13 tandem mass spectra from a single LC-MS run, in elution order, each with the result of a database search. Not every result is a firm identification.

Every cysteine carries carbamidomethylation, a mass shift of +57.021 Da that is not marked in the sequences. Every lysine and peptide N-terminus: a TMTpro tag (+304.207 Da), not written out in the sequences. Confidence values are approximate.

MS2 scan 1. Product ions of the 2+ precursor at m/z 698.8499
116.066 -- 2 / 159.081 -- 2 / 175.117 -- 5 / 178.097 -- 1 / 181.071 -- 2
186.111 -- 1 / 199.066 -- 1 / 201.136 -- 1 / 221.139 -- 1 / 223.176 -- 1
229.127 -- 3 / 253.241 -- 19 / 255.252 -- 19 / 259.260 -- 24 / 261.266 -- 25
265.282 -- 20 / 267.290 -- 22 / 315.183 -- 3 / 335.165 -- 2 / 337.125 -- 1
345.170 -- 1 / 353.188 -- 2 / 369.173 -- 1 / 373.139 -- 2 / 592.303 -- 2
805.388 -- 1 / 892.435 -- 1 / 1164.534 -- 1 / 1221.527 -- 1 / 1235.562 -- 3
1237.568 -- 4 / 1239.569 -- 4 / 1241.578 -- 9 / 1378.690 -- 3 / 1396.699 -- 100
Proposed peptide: GQGEESATASR (highly likely, 90%)
Modified residues: only the fixed ones
Monoisotopic mass: 1395.6915 Da
Error: -4.5 ppm
Order not fixed by the main ion series: G1-E5, A7-S10
Explained peaks:
  175.117 y_1
  315.183 y_3-H2O
  592.303 y_6
  805.388 b_5
  892.435 b_6
  1396.699 parent

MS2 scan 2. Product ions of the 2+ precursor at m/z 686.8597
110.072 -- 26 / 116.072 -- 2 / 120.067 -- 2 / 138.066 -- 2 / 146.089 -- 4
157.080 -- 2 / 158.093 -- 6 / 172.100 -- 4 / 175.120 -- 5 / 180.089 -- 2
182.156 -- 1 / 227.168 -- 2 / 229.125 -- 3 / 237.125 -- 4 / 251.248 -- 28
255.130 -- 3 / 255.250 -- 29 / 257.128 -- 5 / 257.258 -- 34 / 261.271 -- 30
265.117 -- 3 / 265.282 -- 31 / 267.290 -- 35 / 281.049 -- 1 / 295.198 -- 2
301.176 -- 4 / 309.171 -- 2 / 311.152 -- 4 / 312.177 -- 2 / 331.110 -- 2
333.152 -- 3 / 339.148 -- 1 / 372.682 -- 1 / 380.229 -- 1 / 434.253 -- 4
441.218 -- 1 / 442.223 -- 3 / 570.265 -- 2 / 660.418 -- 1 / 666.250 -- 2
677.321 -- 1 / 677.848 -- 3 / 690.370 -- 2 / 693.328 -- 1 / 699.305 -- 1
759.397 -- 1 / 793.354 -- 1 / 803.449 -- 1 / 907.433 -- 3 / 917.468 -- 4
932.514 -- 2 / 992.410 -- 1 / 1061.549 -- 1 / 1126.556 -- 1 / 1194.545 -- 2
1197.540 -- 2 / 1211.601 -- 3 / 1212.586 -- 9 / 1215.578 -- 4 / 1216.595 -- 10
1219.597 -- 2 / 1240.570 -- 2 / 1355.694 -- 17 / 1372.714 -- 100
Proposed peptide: EQQIEEHR (highly likely, 90%)
Modified residues: only the fixed ones
Monoisotopic mass: 1371.7067 Da
Error: -1.4 ppm
Order not fixed by the main ion series: none
Explained peaks:
  110.072 immonium H
  158.093 y_1-NH3
  175.120 y_1
  312.177 y_2
  434.253 b_1
  441.218 y_3
  570.265 y_4
  677.848 parent-H2O++
  690.370 b_3
  803.449 b_4
  932.514 b_5
  1061.549 b_6
  1372.714 parent

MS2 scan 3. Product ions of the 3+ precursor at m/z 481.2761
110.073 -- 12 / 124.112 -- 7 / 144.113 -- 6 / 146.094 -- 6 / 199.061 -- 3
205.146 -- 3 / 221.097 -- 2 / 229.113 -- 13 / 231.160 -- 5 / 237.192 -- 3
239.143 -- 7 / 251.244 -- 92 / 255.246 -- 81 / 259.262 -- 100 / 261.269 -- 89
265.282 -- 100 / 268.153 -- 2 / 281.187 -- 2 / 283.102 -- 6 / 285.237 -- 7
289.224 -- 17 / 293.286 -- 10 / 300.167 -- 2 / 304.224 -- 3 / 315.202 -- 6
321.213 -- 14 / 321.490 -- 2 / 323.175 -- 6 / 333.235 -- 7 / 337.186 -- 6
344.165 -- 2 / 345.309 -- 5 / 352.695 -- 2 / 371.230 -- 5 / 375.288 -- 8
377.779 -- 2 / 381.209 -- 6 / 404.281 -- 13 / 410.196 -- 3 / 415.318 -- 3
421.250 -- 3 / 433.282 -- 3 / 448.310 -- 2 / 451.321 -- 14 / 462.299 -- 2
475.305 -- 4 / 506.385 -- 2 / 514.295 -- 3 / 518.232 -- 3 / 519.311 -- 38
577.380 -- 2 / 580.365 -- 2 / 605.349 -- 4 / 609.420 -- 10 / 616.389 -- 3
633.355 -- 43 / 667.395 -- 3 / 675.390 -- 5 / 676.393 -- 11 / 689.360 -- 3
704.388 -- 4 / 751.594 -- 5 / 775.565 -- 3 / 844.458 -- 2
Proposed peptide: VDNAASEK (highly likely, 90%)
Modified residues: only the fixed ones
Monoisotopic mass: 1440.8070 Da
Error: -0.3 ppm
Order not fixed by the main ion series: none
Explained peaks:
  404.281 b_1
  451.321 y_1
  519.311 b_2
  580.365 y_2
  633.355 b_3
  667.395 y_3
  676.393 a_4
  704.388 b_4
  844.458 b_6-H2O

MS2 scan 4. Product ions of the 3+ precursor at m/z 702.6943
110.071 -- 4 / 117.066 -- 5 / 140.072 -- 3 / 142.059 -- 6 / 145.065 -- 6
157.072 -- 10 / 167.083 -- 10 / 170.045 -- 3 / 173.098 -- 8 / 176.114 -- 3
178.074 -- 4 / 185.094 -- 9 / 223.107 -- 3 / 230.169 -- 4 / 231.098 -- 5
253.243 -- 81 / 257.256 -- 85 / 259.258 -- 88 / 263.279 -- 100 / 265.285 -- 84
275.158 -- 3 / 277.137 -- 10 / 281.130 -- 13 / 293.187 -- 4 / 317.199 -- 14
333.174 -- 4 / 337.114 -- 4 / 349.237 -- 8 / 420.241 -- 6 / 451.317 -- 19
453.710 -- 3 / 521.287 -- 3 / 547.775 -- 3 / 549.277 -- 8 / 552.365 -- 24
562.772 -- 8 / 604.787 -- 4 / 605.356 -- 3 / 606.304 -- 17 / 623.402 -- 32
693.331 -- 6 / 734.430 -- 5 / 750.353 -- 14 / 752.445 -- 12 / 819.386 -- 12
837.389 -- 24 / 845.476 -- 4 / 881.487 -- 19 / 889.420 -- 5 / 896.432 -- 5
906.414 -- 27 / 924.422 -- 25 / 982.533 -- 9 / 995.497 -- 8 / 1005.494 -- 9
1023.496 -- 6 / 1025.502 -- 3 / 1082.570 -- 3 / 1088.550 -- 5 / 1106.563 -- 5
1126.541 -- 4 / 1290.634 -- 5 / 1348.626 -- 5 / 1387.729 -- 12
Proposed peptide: DEGSGSSVTTEEATK (almost certain, 99%)
Modified residues: only the fixed ones
Monoisotopic mass: 2105.0621 Da
Error: -0.5 ppm
Order not fixed by the main ion series: none
Explained peaks:
  420.241 b_1
  451.317 y_1
  521.287 a_2
  549.277 b_2
  552.365 y_2
  606.304 b_3
  623.402 y_3
  693.331 b_4
  734.430 y_4-H2O
  750.353 b_5
  752.445 y_4
  819.386 b_6-H2O
  837.389 b_6
  881.487 y_5
  906.414 b_7-H2O
  924.422 b_7
  982.533 y_6
  995.497 a_8
  1023.496 b_8

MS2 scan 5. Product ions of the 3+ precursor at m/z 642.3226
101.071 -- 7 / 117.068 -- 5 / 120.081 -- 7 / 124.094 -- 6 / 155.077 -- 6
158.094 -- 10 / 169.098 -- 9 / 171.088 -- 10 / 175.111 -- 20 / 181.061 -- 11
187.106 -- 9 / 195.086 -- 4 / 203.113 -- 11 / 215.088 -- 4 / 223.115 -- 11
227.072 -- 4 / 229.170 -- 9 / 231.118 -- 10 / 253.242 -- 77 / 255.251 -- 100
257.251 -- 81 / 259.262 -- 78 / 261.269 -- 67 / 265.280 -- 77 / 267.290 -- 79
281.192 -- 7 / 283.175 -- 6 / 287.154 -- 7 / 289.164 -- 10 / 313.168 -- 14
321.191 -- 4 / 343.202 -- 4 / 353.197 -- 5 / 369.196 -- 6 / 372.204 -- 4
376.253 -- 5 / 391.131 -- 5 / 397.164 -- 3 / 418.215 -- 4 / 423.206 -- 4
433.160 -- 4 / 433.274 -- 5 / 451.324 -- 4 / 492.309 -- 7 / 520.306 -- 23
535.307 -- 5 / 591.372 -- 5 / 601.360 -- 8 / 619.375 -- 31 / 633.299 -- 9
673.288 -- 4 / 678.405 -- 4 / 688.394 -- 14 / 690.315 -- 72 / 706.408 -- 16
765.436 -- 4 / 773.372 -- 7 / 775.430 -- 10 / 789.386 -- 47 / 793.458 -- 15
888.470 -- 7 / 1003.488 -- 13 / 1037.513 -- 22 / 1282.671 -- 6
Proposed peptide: AGSVSSEDVVGSQENR (almost certain, 99%)
Modified residues: only the fixed ones
Monoisotopic mass: 1923.9459 Da
Error: +0.1 ppm
Order not fixed by the main ion series: S6-E7, S12-E14, N15-R16
Explained peaks:
  101.071 immonium Q
  158.094 y_1-NH3
  289.164 y_2
  376.253 b_1
  433.274 b_2
  492.309 a_3
  520.306 b_3
  601.360 b_4-H2O
  619.375 b_4
  633.299 y_5
  673.288 y_6-NH3
  688.394 b_5-H2O
  690.315 y_6
  706.408 b_5
  775.430 b_6-H2O
  789.386 y_7
  1003.488 y_9
  1037.513 b_8

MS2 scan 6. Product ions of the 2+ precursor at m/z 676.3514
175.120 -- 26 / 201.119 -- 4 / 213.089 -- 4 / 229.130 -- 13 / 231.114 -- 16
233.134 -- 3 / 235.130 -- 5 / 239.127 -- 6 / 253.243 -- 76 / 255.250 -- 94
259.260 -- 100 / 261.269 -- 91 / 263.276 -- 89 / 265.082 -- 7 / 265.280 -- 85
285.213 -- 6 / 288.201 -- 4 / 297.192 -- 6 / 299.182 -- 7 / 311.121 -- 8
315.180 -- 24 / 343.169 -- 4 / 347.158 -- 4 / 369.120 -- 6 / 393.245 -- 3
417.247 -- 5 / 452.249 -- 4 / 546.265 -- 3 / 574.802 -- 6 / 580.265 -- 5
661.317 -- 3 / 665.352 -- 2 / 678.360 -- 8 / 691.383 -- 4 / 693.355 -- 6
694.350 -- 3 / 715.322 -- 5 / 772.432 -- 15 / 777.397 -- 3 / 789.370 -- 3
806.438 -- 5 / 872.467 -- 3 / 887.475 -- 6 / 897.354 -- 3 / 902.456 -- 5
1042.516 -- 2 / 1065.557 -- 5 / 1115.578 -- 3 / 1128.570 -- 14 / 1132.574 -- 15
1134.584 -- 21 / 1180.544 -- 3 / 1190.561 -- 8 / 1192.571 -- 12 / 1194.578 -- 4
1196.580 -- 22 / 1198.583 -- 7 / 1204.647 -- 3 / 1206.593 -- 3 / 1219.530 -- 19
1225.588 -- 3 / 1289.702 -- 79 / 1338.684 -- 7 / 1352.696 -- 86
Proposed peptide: CDLIQEGGR (highly likely, 90%)
Modified residues: only the fixed ones
Monoisotopic mass: 1350.6886 Da
Error: -0.3 ppm
Order not fixed by the main ion series: Q5-G8
Explained peaks:
  175.120 y_1
  546.265 y_5
  580.265 b_2
  665.352 a_3
  693.355 b_3
  772.432 y_7
  806.438 b_4
  887.475 y_8

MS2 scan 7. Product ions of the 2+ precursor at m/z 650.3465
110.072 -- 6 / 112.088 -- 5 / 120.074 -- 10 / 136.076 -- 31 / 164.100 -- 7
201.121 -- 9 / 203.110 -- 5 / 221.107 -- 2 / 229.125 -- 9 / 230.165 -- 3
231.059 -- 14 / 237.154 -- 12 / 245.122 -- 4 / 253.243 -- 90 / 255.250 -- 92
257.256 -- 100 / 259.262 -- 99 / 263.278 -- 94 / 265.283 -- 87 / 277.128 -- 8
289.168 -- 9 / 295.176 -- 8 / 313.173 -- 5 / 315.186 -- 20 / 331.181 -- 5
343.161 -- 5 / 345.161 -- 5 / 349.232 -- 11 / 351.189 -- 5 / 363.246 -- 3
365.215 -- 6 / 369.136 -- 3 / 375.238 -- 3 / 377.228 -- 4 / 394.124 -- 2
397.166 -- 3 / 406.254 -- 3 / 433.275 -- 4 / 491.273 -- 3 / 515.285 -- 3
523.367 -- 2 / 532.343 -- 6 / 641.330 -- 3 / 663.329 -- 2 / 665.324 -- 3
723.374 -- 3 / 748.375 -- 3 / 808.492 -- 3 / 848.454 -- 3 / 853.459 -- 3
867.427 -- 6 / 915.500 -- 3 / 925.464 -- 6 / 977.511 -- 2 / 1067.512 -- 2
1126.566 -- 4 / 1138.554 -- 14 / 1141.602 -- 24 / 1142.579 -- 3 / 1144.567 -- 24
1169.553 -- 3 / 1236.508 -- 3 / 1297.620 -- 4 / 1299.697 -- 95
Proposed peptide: QVYDDISR (highly likely, 85%)
Modified residues: only the fixed ones
Monoisotopic mass: 1298.6791 Da
Error: -0.5 ppm
Order not fixed by the main ion series: Y3-D5, I6-R8
Explained peaks:
  112.088 immonium R-NH3
  136.076 immonium Y
  375.238 y_3
  433.275 b_1
  532.343 b_2
  867.427 y_7
  925.464 b_5
  1299.697 parent

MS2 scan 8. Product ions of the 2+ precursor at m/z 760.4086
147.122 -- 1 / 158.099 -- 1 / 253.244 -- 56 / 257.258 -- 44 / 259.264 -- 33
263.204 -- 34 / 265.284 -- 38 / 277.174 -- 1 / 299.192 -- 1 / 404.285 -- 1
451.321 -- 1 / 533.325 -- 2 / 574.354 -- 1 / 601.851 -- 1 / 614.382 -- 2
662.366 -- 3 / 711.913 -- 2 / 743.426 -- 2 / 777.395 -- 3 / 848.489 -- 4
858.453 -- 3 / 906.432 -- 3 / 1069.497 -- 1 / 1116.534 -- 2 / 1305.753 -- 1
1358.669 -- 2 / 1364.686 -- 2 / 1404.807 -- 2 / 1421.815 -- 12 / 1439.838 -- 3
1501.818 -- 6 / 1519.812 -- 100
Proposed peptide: VEEEDYK (about even, 45%); or VEEDEYK (about even, 40%)
Explained peaks (first sequence):
  404.285 b_1
  451.321 y_1
  533.325 b_2
  614.382 y_2
  662.366 b_3
  858.453 y_4
  906.432 b_5
  1069.497 b_6
  1116.534 y_6
  1519.812 parent

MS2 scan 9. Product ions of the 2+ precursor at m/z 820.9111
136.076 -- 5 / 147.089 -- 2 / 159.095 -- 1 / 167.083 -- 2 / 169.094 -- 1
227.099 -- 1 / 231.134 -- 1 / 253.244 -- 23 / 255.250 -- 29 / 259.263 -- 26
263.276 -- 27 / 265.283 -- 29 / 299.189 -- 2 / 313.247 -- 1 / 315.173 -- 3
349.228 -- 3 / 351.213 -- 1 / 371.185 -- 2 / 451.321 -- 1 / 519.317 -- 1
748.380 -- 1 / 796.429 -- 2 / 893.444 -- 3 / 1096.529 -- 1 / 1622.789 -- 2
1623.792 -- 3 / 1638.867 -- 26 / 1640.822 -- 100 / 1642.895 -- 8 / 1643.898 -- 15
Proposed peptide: VDNDYNALQER (highly likely, 90%)
Modified residues: only the fixed ones
Monoisotopic mass: 1639.8127 Da
Error: -3.0 ppm
Order not fixed by the main ion series: V1-D2, N3-D4, Y5-A7, L8-R11
Explained peaks:
  136.076 immonium Y
  519.317 b_2
  748.380 b_4
  893.444 y_7
  1096.529 b_7
  1640.822 parent

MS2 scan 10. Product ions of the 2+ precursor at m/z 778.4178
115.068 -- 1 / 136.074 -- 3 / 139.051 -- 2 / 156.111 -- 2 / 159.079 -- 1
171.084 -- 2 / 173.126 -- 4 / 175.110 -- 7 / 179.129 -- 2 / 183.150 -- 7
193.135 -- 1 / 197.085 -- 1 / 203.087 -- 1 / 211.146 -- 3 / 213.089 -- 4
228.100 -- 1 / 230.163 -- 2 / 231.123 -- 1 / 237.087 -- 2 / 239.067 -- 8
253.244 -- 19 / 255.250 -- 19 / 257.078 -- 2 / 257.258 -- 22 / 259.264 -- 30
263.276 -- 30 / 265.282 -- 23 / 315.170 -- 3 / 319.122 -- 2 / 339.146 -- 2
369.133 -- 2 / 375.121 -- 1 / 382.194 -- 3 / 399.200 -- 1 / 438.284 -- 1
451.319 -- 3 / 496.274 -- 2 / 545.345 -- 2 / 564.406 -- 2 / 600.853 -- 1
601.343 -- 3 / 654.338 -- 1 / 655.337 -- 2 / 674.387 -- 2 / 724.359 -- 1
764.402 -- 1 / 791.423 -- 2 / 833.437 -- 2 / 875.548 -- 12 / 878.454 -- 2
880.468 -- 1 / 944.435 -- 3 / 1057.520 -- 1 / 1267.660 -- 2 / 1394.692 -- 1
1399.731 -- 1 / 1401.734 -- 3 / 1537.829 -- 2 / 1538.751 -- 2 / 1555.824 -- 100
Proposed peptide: DSFVEEGSILR (highly likely, 90%)
Modified residues: only the fixed ones
Monoisotopic mass: 1554.8214 Da
Error: -0.2 ppm
Order not fixed by the main ion series: D1-F3, V4-E5, G7-R11
Explained peaks:
  545.345 y_5
  654.338 b_3
  674.387 y_6
  1555.824 parent

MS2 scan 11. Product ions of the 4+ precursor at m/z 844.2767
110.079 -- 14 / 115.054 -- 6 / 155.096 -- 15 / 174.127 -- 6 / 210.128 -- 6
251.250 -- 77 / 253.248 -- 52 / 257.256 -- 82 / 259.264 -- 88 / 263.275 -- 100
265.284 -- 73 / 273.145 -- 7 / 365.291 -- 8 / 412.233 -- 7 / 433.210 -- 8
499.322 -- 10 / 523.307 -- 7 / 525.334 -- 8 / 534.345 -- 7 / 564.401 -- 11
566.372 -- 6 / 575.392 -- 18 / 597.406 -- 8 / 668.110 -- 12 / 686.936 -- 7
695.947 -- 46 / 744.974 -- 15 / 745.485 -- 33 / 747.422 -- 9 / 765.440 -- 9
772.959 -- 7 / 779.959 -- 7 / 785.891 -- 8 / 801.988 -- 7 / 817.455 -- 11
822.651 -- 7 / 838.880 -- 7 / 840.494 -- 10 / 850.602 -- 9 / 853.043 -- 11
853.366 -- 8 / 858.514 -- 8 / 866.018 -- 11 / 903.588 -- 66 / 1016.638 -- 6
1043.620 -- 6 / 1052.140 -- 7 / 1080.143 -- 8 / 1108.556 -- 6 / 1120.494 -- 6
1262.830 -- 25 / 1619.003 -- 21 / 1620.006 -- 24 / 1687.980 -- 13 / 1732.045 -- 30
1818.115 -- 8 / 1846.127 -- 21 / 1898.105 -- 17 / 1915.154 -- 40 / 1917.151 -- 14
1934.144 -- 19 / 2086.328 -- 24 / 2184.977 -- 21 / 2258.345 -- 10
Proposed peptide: IKPTTLQVENISIGGVLVPLELK (highly likely, 90%)
Modified residues: only the fixed ones
Monoisotopic mass: 3373.0781 Da
Error: -0.1 ppm
Order not fixed by the main ion series: I1-K2, P3-L6, N10-I11, S12-G14, G15-V18, P19-E21, L22-K23
Explained peaks:
  564.401 y_2
  566.372 b_5-H2O++
  686.936 b_7-H2O++
  695.947 b_7++
  745.485 b_8++
  850.602 b_2
  858.514 b_10-NH3++
  903.588 y_5
  1043.620 b_14-NH3++
  1052.140 b_14++
  1262.830 b_6
  1619.003 b_9
  1620.006 b_9 13C
  1846.127 b_11
  1915.154 b_12-H2O

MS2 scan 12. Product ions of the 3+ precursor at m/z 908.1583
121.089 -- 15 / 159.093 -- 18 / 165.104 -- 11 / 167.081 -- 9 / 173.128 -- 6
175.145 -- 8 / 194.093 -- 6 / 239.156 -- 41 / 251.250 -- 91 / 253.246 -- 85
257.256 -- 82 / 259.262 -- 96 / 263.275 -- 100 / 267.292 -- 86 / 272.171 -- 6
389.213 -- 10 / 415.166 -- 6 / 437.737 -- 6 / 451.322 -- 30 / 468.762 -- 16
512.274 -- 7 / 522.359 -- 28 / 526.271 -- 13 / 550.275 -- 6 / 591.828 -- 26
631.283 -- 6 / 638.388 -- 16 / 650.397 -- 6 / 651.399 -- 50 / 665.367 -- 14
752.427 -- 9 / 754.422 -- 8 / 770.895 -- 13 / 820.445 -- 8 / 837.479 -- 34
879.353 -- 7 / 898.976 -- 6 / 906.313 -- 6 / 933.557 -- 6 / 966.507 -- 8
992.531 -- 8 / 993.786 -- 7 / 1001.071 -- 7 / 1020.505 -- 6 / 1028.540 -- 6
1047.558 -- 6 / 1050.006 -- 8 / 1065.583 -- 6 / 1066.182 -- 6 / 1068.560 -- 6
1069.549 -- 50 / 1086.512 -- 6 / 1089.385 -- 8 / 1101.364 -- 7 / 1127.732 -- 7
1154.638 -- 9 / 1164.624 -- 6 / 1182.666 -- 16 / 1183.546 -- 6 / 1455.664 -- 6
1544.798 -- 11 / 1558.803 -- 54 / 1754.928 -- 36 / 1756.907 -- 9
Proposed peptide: YGINTTDIFQTVDLWEAK (almost certain, 99%)
Modified residues: only the fixed ones
Monoisotopic mass: 2721.4511 Da
Error: +0.7 ppm
Order not fixed by the main ion series: Y1-I3, T5-D7, I8-T11, D13-L14
Explained peaks:
  159.093 immonium W
  451.322 y_1
  522.359 y_2
  638.388 b_3
  651.399 y_3
  752.427 b_4
  820.445 y_4-NH3
  837.479 y_4
  1065.583 y_6
  1069.549 b_7
  1164.624 b_8-H2O
  1558.803 b_11

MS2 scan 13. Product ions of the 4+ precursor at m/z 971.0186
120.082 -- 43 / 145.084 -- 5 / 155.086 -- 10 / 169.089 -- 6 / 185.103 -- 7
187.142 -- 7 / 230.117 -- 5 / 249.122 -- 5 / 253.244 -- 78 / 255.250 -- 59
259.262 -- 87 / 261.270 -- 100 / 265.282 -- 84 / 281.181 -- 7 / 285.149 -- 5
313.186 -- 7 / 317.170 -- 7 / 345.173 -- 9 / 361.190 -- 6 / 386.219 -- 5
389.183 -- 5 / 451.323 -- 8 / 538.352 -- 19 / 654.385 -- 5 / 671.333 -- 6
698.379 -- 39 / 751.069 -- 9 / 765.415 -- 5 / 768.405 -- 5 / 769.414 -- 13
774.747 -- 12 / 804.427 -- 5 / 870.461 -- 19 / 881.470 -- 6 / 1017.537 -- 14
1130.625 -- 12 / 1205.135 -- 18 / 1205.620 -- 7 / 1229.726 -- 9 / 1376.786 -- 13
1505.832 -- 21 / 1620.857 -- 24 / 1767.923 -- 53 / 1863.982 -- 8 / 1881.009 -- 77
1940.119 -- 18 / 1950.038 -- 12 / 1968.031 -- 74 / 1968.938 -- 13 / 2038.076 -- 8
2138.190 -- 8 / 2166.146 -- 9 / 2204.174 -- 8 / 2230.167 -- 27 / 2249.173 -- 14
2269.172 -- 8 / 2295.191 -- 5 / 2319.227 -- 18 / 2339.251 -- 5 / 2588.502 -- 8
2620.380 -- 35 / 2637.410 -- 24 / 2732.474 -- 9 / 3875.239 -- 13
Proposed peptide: MKFDVFEDFISPTTAAQTLLFTACSK (almost certain, 99%)
Modified residues: only the fixed ones
Monoisotopic mass: 3880.0613 Da
Error: -4.1 ppm
Order not fixed by the main ion series: M1-V5, P12-T13, T14-A16, Q17-L19
Explained peaks:
  120.082 immonium F
  249.122 int. FT
  451.323 y_1
  538.352 y_2
  698.379 y_3
  769.414 y_4
  870.461 y_5
  1017.537 y_6
  1130.625 y_7
  1205.135 b_16++
  1229.726 b_5
  1376.786 b_6
  1505.832 b_7
  1620.857 b_8
  1767.923 b_9
  1863.982 b_10-NH3
  1881.009 b_10
  1950.038 b_11-H2O
  1968.031 b_11
  2166.146 b_13
  2249.173 b_14-H2O
  2620.380 b_18-H2O

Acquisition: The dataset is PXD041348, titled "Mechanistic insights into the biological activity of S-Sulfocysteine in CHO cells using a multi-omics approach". Sample from Cricetulus griseus. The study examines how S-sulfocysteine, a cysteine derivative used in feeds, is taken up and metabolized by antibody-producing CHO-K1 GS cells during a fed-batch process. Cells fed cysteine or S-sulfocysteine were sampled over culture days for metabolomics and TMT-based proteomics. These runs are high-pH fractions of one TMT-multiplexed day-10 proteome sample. Sample conditions: run type: fraction series; strain: CHO-K1 GS; material: cells; extract: tryptic peptides, high pH reversed-phase fraction; fraction: fraction 1. Digestion: trypsin. The peptides were measured on timsTOF Pro.